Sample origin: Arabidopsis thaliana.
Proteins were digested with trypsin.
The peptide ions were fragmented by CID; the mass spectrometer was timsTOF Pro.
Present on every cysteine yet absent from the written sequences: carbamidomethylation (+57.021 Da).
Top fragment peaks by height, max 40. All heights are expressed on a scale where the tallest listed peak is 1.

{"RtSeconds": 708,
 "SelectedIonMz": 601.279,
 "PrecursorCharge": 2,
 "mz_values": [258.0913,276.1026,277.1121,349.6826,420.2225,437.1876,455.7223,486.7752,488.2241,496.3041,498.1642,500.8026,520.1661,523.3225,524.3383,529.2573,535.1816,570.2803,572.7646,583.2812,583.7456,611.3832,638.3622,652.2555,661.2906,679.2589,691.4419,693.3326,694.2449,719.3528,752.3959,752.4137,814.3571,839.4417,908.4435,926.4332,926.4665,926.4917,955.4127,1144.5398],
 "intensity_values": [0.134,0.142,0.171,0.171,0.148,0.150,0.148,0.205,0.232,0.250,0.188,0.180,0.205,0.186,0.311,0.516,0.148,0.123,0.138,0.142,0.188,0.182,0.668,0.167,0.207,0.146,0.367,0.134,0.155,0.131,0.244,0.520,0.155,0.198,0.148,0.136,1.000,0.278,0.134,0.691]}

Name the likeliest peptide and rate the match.
1) GSMSSNDFKTK	99%

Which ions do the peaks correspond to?
258.0913 [b3-H2O+]; 276.1026 [b3+]; 420.2225 [y7++]; 523.3225 [y4+]; 529.2573 [y9++]; 572.7646 [y10++]; 638.3622 [y5+]; 752.3959 [y6+]; 839.4417 [y7+]; 908.4435 [y8-H2O+]; 926.4665 [y8+]; 1144.5398 [y10+]

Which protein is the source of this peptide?
RRM domain-containing protein (C24_LOCUS24044, A0A5S9Y9L8), residues 120 to 130; the same sequence is also encoded elsewhere (other genes: 3).

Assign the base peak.
You are looking at y8+ at m/z 926.4665, which corresponds to the last 8 residues (SSNDFKTK), charge 1+.